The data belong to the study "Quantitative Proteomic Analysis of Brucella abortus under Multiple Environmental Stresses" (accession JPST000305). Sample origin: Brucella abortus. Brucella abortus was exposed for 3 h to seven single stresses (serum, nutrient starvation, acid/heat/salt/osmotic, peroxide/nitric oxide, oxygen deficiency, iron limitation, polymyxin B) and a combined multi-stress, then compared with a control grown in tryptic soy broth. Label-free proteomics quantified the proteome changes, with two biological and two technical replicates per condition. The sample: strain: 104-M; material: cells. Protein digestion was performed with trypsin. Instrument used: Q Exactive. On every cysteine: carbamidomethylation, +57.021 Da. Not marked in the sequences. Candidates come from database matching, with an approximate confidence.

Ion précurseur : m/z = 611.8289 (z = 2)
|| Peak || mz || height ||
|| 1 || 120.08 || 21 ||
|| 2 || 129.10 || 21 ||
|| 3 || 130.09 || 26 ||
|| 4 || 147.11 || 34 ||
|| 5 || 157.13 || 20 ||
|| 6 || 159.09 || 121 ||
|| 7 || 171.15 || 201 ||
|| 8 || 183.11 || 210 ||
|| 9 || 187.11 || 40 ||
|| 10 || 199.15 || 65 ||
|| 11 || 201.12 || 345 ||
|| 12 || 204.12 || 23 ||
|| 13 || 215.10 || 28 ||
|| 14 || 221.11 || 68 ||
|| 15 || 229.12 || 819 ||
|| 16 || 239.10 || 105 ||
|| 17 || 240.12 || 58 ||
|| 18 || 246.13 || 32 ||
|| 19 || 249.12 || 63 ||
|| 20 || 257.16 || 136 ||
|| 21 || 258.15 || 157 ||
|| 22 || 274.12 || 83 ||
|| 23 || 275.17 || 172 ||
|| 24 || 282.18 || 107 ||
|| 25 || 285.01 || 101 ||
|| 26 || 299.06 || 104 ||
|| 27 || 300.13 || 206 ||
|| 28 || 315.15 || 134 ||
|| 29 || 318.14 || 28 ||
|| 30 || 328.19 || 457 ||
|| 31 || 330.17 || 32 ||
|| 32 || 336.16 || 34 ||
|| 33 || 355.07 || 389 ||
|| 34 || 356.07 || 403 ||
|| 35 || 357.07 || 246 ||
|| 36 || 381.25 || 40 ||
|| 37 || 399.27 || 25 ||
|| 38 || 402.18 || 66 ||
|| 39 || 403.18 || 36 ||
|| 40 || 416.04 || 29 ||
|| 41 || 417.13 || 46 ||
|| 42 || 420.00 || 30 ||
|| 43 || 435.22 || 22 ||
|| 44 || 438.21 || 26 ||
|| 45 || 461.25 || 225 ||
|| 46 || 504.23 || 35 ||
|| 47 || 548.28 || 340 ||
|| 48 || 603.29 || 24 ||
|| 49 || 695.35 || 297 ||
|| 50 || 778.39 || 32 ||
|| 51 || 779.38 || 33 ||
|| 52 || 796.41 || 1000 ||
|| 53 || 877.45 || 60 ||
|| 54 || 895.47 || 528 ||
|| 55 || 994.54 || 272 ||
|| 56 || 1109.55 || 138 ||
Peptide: LDVVTFSWQK
Confidence: 99%
Modifications: none | Precursor error: +3.2 ppm | Bond coverage: 9 of 9 | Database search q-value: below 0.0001 | Species: Brucella abortus | Residues the ladder does not order: none
Ions assigned: 796.41 y6, 229.12 b2, 895.47 y7, 328.19 b3, 201.12 a2, 548.28 y4, 695.35 y5, 994.54 y8, 461.25 y3, 171.15 int VV-CO, 275.17 y2, 258.15 y2-NH3, 1109.55 y9, 257.16 y2-H2O, 315.15 int WQ, 159.09 immonium W, 274.12 int SW, 402.18 int SWQ, 199.15 int VV, 249.12 int TF, 877.45 y7-H2O, 187.11 int DV-CO, 336.16 int TFS, 147.11 y1, 779.38 y6-NH3, 246.13 int SW-CO, 778.39 y6-H2O, 318.14 int TFS-H2O, 215.10 int DV, 130.09 y1-NH3, 435.22 int VTFS, 129.10 y1-H2O, 120.08 immonium F